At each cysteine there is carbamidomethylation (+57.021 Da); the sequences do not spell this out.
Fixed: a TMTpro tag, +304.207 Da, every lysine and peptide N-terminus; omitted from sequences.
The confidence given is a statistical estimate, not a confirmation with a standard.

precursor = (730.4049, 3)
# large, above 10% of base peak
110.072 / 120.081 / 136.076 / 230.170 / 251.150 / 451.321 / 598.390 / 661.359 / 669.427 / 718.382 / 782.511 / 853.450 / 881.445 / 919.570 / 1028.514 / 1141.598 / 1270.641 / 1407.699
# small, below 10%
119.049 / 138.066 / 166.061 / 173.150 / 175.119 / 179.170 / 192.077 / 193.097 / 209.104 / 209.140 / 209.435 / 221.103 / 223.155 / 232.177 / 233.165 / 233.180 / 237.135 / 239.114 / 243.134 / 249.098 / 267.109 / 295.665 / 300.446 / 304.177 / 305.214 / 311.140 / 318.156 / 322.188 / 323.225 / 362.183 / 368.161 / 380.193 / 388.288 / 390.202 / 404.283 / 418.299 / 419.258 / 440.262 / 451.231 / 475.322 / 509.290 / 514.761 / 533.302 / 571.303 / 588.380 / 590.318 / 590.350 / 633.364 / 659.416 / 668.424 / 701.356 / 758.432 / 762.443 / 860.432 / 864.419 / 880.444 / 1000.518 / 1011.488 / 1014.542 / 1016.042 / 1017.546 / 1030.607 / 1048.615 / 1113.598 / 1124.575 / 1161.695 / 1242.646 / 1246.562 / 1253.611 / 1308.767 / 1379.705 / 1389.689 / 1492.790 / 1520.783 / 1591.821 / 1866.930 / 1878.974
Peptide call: NNGAGYFLEHLAFK
Probability: 99%
Mods: only the fixed ones
Formula: C90[13C]14H155N21[15N]4O26
Mass error: +0.1 ppm
Cleavages seen: 13 of 13
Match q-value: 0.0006
Order not fixed by the main ion series: none
Interpreted peaks:
110.072  imm H
881.445  b_6
669.427  y_3
718.382  b_5
1270.641  b_9
120.081  imm F
136.076  imm Y
1028.514  b_7
598.390  y_2
451.321  y_1
782.511  y_4
1407.699  b_10
661.359  b_4
1141.598  b_8
919.570  y_5
853.450  a_6
251.150  internal HL
267.109  internal EH
223.155  internal HL-CO
305.214  cleaved tag
1000.518  a_7
380.193  internal LEH
533.302  b_2
419.258  b_1
590.318  b_3
249.098  internal EH-H2O
1242.646  a_9
1379.705  a_10
1253.611  b_9-NH3
1048.615  y_6
1011.488  b_7-NH3
633.364  a_4
1520.783  b_11
1591.821  b_12
243.134  internal LE
362.183  internal LEH-H2O
322.188  internal HLA
1113.598  a_8
239.114  internal EH-CO
864.419  b_6-NH3
1124.575  b_8-NH3
1161.695  y_7
368.161  internal GYF
1492.790  a_11
1308.767  y_8
451.231  internal EHLA
701.356  b_5-NH3
1389.689  b_10-H2O
1030.607  y_6-H2O
311.140  internal YF
390.202  internal FLE

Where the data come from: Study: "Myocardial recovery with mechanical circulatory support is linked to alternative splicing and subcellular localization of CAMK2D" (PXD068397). The sample material stems from Homo sapiens. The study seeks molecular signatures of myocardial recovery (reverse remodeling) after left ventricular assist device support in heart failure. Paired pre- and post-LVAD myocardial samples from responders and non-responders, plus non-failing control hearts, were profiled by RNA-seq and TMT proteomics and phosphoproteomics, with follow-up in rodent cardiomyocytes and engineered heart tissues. Protease: trypsin. Source instrument: Q Exactive HF-X. Multiply charged fragments may be listed at their singly charged m/z, since the data were charge-deconvoluted.